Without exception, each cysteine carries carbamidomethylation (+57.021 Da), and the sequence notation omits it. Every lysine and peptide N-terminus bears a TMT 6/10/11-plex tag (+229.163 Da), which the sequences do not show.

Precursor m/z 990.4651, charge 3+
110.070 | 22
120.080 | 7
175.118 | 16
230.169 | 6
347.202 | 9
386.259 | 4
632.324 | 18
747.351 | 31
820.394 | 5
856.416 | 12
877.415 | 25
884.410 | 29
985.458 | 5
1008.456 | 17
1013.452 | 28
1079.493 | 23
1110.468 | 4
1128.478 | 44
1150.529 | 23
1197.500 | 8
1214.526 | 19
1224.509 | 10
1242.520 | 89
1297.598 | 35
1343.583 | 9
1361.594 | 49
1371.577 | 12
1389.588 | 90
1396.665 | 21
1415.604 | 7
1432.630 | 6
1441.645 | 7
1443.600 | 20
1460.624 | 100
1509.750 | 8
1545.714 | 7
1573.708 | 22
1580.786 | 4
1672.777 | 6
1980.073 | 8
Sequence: GVMDDHEDNFAIVFAAMGVNMETAR, firm
Molecular formula: C124[13C]4H198N33[15N]O41S3
Monoisotopic mass: 2968.3720 Da
Mass error: +0.5 ppm
Cleavages seen: 18 of 24
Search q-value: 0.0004
Protein match: Vacuolar proton pump subunit B (NEMVEDRAFT_v1g99968, A7S0L1)
Organism: Nematostella vectensis
Observed mass: 2968.373 Da
Order taken from the database: G1-V2, M3-D4, V19-E22, T23-A24
Annotated peaks:
1460.62 b11
1389.59 b10
1242.52 b9
1361.59 a10
1128.48 b8
1297.60 y12
747.35 b5
884.41 b6
1013.45 b7
877.42 y8
1150.53 y11
1079.49 y10
110.07 H immonium
1573.71 b12
1396.67 y13
1443.60 b11-NH3
1214.53 a9
632.32 b4
1008.46 y9
175.12 y1
856.42 a6
1371.58 b10-H2O
1224.51 b9-H2O
347.20 y3
1509.75 y14
1545.71 a12
120.08 F immonium
1672.78 b13
230.17 cleaved tag
1432.63 a11
820.39 y7
985.46 a7
1110.47 b8-H2O
1580.79 y15
386.26 b2

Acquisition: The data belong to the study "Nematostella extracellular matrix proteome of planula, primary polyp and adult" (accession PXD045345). The origin of the sample is Nematostella vectensis. Sample details: material: decellularized mesoglea (extracellular matrix). Proteolysis: trypsin. Instrument = Q Exactive.